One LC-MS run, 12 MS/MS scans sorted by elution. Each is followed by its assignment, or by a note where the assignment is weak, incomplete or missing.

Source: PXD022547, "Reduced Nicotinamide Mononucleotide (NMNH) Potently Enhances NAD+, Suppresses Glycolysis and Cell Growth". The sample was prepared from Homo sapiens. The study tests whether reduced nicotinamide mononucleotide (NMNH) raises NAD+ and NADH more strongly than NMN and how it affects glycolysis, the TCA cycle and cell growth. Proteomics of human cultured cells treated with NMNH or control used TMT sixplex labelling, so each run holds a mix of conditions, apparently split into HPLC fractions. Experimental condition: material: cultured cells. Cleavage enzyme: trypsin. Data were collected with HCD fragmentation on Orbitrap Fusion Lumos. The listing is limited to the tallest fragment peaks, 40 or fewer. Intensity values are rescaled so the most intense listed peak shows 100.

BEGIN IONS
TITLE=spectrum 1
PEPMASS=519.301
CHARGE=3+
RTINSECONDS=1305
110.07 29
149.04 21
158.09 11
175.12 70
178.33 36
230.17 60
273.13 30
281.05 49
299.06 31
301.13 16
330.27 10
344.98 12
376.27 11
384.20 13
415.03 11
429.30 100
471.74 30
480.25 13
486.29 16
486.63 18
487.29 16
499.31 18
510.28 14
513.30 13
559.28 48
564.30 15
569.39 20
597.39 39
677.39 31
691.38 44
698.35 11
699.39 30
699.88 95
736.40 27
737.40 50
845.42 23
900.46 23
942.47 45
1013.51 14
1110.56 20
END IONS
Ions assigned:
mz,ion
158.09,y_1-17
175.12,y_1
230.17,whole tag
330.27,a_1
429.30,b_2
471.74,y_8-17^2
480.25,y_8^2
499.31,b_7^2
513.30,precursor-18^3
559.28,y_5
564.30,y_10^2
569.39,a_4
597.39,b_4
691.38,b_11^2
698.35,y_6-17
845.42,y_7-17
942.47,y_8-17
1013.51,y_9-17
1110.56,y_10-17
Assignment: [TMT6plex]-KAPAPFRPASER
Conf.: 45%
Other possibilities: K[TMT6plex]APAPFRPASER (30%)
Positional isomers that this scan does not fully resolve.

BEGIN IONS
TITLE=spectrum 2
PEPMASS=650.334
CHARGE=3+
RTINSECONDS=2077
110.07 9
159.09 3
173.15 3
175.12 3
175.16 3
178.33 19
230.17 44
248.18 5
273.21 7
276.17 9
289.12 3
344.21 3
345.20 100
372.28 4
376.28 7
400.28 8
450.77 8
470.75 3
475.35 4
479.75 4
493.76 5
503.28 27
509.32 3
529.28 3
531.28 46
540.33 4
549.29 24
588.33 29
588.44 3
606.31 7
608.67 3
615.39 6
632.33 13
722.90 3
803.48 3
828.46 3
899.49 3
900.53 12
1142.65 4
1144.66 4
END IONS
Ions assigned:
mz,ion
110.07,imm H
175.12,y_1
230.17,whole tag
276.17,y_2
344.21,b_1
493.76,b_7^2
529.28,b_8^2
540.33,b_3
828.46,y_7-64
899.49,y_8-64
Assignment: [TMT6plex]-NPVHN[Deamidated]GHALLM[Oxidation]QDTR
Conf.: 35%

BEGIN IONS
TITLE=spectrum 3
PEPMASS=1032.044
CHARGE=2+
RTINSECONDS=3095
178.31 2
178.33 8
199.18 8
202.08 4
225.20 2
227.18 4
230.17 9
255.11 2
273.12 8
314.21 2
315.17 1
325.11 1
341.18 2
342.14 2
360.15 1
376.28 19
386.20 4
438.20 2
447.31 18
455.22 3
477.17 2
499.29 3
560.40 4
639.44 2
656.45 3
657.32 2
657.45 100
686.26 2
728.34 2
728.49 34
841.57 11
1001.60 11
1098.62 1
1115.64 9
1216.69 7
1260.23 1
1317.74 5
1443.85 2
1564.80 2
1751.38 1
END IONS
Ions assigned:
mz,ion
199.18,a_2
202.08,internal SN
227.18,b_2
230.17,whole tag
255.11,internal SNA-18
273.12,internal SNA
314.21,b_3
315.17,internal ISN
360.15,internal SNAS
376.28,y_1
386.20,internal ISNA
447.31,y_2
499.29,b_5
560.40,y_3
639.44,y_4-18
657.45,y_4
728.34,b_7-18
728.49,y_5
841.57,y_6
1001.60,y_7
1098.62,y_8-17
1115.64,y_8
1216.69,y_9
1317.74,y_10
1564.80,y_12
Assignment: IISNASC[Carbamidomethyl]TTNC[Carbamidomethyl]LAPLAK[TMT6plex]
Conf.: 99%
Modifications: carbamidomethylation on C7, carbamidomethylation on C11 and a TMT 6/10/11-plex tag on K17 | Share of listed intensity explained: 89% | Source protein: Glyceraldehyde-3-phosphate dehydrogenase (GAPDH, P04406) | Residues: 146-162

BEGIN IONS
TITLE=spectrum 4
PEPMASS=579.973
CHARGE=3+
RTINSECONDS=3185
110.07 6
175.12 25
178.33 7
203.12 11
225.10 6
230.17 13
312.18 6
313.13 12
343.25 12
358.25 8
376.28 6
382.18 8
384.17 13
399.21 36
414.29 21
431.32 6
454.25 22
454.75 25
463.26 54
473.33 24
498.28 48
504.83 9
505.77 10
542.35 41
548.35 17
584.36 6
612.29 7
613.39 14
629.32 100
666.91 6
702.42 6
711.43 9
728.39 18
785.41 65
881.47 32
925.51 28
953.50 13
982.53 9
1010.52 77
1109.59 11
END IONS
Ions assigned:
mz,ion
110.07,imm H
175.12,y_1
225.10,internal SH
230.17,whole tag
312.18,y_2
343.25,b_1
382.18,y_3-17
399.21,y_3
414.29,b_2
498.28,y_4
542.35,b_3
612.29,y_5-17
613.39,b_4
629.32,y_5
728.39,y_6
785.41,y_7
925.51,a_7
953.50,b_7
982.53,a_8
1010.52,b_8
1109.59,b_9
Assignment: [TMT6plex]-LAQAN[Ammonia-loss]GWGVMVSHR
Conf.: 70%

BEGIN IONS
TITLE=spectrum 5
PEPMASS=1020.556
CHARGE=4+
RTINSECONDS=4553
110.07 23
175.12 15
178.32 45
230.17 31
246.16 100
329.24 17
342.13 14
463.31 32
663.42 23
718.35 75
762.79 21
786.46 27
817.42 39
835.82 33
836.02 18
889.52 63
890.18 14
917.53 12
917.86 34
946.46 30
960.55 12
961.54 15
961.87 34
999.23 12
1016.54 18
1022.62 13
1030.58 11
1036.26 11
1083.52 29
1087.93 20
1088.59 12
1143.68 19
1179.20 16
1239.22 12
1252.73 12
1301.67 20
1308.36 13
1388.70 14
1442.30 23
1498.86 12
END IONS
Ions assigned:
mz,ion
110.07,imm H
175.12,y_1
230.17,whole tag
246.16,y_2
329.24,b_1
718.35,y_6
762.79,b_13^3
786.46,b_14^3
817.42,y_7
836.02,b_8^2
946.46,y_8
961.54,b_18^3
961.87,b_18^3 M+1
999.23,b_19^3
1022.62,b_11^2
1083.52,y_9
1087.93,b_21^3
1143.68,b_13^2
1179.20,b_14^2
1252.73,b_15^2
Assignment: [TMT6plex]-VITFHK[TMT6plex]K[TMT6plex]EPFELEAFYTNLHEVPYPDAR with an M+1 precursor
Conf.: 85%
Modifications: a TMT 6/10/11-plex tag on the N-terminus, a TMT 6/10/11-plex tag on K6 and a TMT 6/10/11-plex tag on K7 | Share of listed intensity explained: 57% | Source protein: Heat shock 70 kDa protein 4L (HSPA4L, O95757) | Residues: 431-458

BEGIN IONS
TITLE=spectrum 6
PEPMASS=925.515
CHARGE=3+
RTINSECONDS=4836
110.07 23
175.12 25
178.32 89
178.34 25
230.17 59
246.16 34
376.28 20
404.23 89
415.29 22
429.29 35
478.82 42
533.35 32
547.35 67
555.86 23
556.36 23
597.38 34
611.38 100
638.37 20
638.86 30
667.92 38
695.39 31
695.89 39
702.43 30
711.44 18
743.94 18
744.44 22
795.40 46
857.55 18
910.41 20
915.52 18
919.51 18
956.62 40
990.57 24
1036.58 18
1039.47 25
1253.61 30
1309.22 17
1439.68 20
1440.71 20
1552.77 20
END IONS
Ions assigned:
mz,ion
110.07,imm H
175.12,y_1
230.17,whole tag
404.23,y_4
429.29,b_4^2
478.82,b_5^2
547.35,b_6^2
611.38,b_7^2
667.92,b_8^2
702.43,b_9-18^2
711.44,b_9^2
795.40,y_7
857.55,b_4
910.41,y_8
919.51,precursor-17^3
956.62,b_5
1039.47,y_9
1253.61,y_11
1439.68,y_13
1552.77,y_14
Assignment: [TMT6plex]-GK[TMT6plex]NVVHQLSVTLEDLYN[Deamidated]GATR with an M+1 precursor
Conf.: 85%
Modifications: a TMT 6/10/11-plex tag on the N-terminus, a TMT 6/10/11-plex tag on K2 and deamidation on N17 | Share of listed intensity explained: 58% | Source protein: DnaJ homolog subfamily A member 1 (DNAJA1, P31689) | Residues: 104-124

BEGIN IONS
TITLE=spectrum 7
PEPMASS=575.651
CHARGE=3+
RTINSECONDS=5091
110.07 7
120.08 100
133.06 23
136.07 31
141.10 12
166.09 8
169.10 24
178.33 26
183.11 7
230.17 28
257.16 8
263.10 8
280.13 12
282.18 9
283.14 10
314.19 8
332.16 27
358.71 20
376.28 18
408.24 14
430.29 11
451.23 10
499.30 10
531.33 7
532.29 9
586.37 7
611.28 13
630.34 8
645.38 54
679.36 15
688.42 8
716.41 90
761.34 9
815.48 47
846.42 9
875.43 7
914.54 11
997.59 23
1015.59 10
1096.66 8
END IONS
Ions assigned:
mz,ion
120.08,imm F
133.06,y_1
136.07,imm Y
141.10,internal PA-28
169.10,internal PA
230.17,whole tag
263.10,y_2-17
280.13,y_2
332.16,internal PAY
430.29,b_2
531.33,b_3
611.28,y_5
645.38,b_4
688.42,a_5
716.41,b_5
815.48,b_6
914.54,b_7
997.59,b_8-18
1015.59,b_8
1096.66,b_9-18
Assignment: [TMT6plex]-TVTNAVVTVPAYFN
Conf.: 99%
Modifications: a TMT 6/10/11-plex tag on the N-terminus | Share of listed intensity explained: 71% | Source protein: Heat shock cognate 71 kDa protein (HSPA8, P11142) | Residues: 138-151

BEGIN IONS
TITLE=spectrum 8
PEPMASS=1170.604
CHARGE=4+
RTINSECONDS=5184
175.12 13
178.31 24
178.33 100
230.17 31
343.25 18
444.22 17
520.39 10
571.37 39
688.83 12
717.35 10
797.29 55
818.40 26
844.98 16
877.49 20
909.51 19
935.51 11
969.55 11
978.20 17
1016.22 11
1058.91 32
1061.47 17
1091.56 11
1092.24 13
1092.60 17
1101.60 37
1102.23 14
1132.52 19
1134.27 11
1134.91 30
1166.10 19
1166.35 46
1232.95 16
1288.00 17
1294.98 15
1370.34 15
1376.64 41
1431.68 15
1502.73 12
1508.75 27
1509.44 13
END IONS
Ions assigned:
mz,ion
175.12,y_1
230.17,whole tag
343.25,b_1
444.22,y_4
571.37,b_3
688.83,y_13^2
717.35,y_7
818.40,y_8
844.98,b_11^2
909.51,b_12^2
978.20,b_20^3
1058.91,b_22^3
1061.47,y_10
1101.60,b_23^3
1132.52,y_11
1166.10,precursor-17^4
1166.35,precursor-17^4 M+1
1376.64,y_13
Assignment: [TMT6plex]-ILDILGETC[Carbamidomethyl]K[TMT6plex]SEPVK[TMT6plex]EESSELEQPFAQDTSSVGPDR with an M+1 precursor
Conf.: 90%
Modifications: a TMT 6/10/11-plex tag on the N-terminus, carbamidomethylation on C9, a TMT 6/10/11-plex tag on K10 and a TMT 6/10/11-plex tag on K15 | Share of listed intensity explained: 48%

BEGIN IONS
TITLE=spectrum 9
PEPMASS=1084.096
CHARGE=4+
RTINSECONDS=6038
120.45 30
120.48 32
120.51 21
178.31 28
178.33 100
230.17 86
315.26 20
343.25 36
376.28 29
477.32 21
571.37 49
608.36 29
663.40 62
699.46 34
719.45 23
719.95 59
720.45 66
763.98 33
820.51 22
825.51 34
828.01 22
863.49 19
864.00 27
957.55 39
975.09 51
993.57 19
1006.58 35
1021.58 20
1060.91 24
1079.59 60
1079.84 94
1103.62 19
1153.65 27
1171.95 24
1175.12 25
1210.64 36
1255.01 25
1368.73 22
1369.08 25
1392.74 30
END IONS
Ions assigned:
mz,ion
230.17,whole tag
315.26,a_1
343.25,b_1
376.28,y_1
477.32,y_2
571.37,b_3
608.36,y_3
699.46,b_9^2
763.98,b_10^2
820.51,y_5
828.01,b_11^2
863.49,y_11^2
864.00,y_11^2 M+1
957.55,b_14^2
1006.58,y_7
1021.58,b_16^2
1079.59,precursor-17^4
1079.84,precursor-17^4 M+1
1153.65,y_8
Assignment: [TMT6plex]-IIDVVK[TMT6plex]TGIEQGSDAGYLC[Carbamidomethyl]ESQK[TMT6plex]FGELVMTK[TMT6plex] with an M+1 precursor
Conf.: 90%
Modifications: a TMT 6/10/11-plex tag on the N-terminus, a TMT 6/10/11-plex tag on K6, carbamidomethylation on C19, a TMT 6/10/11-plex tag on K23 and a TMT 6/10/11-plex tag on K31 | Share of listed intensity explained: 48% | Source protein: Trifunctional enzyme subunit alpha, mitochondrial (HADHA, P40939) | Residues: 304-334

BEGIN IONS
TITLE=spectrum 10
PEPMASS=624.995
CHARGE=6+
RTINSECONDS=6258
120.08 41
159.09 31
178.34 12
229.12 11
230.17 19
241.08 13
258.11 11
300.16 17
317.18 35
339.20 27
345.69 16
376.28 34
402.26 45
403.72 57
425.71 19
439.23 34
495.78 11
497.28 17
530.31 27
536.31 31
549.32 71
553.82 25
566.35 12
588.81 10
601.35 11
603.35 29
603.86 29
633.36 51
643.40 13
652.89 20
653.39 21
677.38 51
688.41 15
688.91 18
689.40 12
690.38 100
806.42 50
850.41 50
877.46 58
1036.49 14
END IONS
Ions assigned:
mz,ion
120.08,imm F
159.09,imm W
229.12,internal LD
230.17,whole tag
258.11,internal QE
300.16,internal ALD
317.18,y_3^2
345.69,y_4^2
376.28,y_1
402.26,b_2
425.71,y_5^2
530.31,internal GDK[TMT6plex]
536.31,y_2
549.32,b_3
601.35,internal AGDK[TMT6plex]
633.36,y_3
643.40,internal GDK[TMT6plex]L
677.38,b_4
690.38,y_4
806.42,b_5
850.41,y_5
877.46,b_6
1036.49,y_6
Assignment: [TMT6plex]-TAFQEALDAAGDK[TMT6plex]LVVVDFSATWC[Carbamidomethyl]GPC[Carbamidomethyl]K[TMT6plex] with an M+1 precursor
Conf.: 90%
Modifications: a TMT 6/10/11-plex tag on the N-terminus, a TMT 6/10/11-plex tag on K13, carbamidomethylation on C24, carbamidomethylation on C27 and a TMT 6/10/11-plex tag on K28 | Share of listed intensity explained: 69% | Source protein: Thioredoxin (TXN, P10599) | Residues: 9-36

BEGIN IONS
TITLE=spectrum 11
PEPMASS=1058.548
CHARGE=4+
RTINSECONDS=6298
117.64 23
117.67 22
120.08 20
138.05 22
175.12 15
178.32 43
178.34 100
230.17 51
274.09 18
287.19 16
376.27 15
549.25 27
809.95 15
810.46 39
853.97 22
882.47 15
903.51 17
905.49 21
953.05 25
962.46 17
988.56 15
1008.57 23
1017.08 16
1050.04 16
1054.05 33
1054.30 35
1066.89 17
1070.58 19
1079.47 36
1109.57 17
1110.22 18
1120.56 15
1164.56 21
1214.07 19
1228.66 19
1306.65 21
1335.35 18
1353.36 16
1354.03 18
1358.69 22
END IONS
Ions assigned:
mz,ion
120.08,imm F
175.12,y_1
230.17,whole tag
287.19,b_1
549.25,y_4
810.46,b_10^2
853.97,b_11^2
903.51,b_12^2
905.49,b_6
953.05,b_13^2
962.46,y_14^2
988.56,b_14^2
1008.57,b_21^3
1017.08,b_15^2
1054.05,precursor-18^4
1054.30,precursor-17^4
1070.58,b_23^3
1079.47,y_9
1109.57,y_25^3
1306.65,y_21^2
Assignment: [TMT6plex]-GVQYLN[Deamidated]EIK[TMT6plex]DSVVAGFQWATK[TMT6plex]EGALC[Carbamidomethyl]EENMR
Conf.: 80%
Other possibilities: [TMT6plex]-GVQ[Deamidated]YLNEIK[TMT6plex]DSVVAGFQWATK[TMT6plex]EGALC[Carbamidomethyl]EENMR (5%)
Positional isomers that this scan does not fully resolve.
Source protein: Elongation factor 2 (EEF2, P13639) | Residues: 668-698

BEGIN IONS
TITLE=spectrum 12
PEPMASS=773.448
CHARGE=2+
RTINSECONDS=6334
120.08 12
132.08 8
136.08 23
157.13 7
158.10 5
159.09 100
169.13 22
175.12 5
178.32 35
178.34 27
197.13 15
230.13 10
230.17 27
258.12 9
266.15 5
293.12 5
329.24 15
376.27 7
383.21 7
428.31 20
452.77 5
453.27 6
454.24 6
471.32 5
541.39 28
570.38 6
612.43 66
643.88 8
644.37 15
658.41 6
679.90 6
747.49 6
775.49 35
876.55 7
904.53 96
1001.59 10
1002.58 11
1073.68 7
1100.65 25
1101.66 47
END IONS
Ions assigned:
mz,ion
136.08,imm Y
159.09,imm W
169.13,internal PV-28
197.13,internal PV
230.13,internal WA-28
230.17,whole tag
258.12,internal WA
293.12,internal YE
329.24,b_1
383.21,internal PVW
428.31,b_2
454.24,internal PVWA
541.39,b_3
612.43,b_4
775.49,b_5
904.53,b_6
1001.59,b_7
1002.58,b_7 M+1
1100.65,b_8
Assignment: [TMT6plex]-VVLAYEPVWAIG
Conf.: 99%
Modifications: a TMT 6/10/11-plex tag on the N-terminus | Share of listed intensity explained: 69% | Source protein: Triosephosphate isomerase (TPI1, P60174) | Residues: 161-172